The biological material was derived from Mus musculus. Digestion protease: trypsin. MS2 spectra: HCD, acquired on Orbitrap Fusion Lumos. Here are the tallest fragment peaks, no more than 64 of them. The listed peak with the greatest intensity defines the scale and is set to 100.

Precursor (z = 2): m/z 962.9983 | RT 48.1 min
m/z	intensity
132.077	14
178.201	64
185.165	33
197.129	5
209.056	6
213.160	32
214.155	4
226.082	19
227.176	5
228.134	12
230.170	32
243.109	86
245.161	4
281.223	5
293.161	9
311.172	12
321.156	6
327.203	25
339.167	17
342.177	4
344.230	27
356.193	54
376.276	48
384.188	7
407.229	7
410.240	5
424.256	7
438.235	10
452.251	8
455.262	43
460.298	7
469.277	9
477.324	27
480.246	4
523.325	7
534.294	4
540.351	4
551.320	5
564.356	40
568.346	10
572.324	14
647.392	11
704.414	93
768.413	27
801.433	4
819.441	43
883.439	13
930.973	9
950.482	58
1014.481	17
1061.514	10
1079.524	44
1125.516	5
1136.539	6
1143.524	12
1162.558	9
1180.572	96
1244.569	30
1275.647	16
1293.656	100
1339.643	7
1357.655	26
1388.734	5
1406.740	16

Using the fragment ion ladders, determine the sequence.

The precursor sits at m/z 962.9983 with charge 2+, so the neutral mass is 1923.982 Da.

Starting from water plus a proton (19.018), the y series reads from the C-terminus:
y1 376.276: +357.258 = K(+229.16)
y2 477.324: +101.048 = T
y3 564.356: +87.032 = S
y5 768.413: +204.057 = a gap that could be G + M(+15.99)
y6 883.439: +115.026 = D
y7 1014.481: +131.042 = M
y8 1143.524: +129.043 = E
y9 1244.569: +101.045 = T
y10 1357.655: +113.086 = L/I
Difference between MH+ and the last y ion: 567.33 = a gap that this step does not resolve

The b ions, taken from the N-terminus, build up from a proton (1.007):
b2 213.160: +212.153 = a gap that could be L/I + V
b3 327.203: +114.043 = N
b4 455.262: +128.059 = Q
b5 568.346: +113.084 = L/I

The steps fix [212.153 Da]NQLLTEMD[204.057 Da]STK(+229.16), where a mass stands for residues that they leave open. Leu and Ile weigh the same, so both are written L.

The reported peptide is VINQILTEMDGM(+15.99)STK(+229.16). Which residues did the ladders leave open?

212.153 Da is VI, whose residues add up to 212.152.
204.057 Da is GM(+15.99), whose residues add up to 204.057.
Total: 1923.985 Da calculated, 1923.982 Da from the precursor.

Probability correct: 0.99
Peak annotations: a2 at 185.17, b2 at 213.16, whole tag at 230.17, b3 at 327.20, INQ internal at 356.19, y1 at 376.28, b4-NH3 at 438.24, b4 at 455.26, y2-NH3 at 460.30, INQI internal at 469.28, y2 at 477.32, a5 at 540.35, b5-NH3 at 551.32, y3 at 564.36, b5 at 568.35, y4-CH4SO at 647.39, y5-CH4SO at 704.41, y5 at 768.41, y6-CH4SO at 819.44, y6 at 883.44, y7-CH4SO at 950.48, y7 at 1014.48, y8-CH4SO at 1079.52, y8-H2O at 1125.52, y8 at 1143.52, y9-CH4SO at 1180.57, y9 at 1244.57, y10-CH4SO at 1293.66, y10-H2O at 1339.64, y10 at 1357.66, y11-CH4SO at 1406.74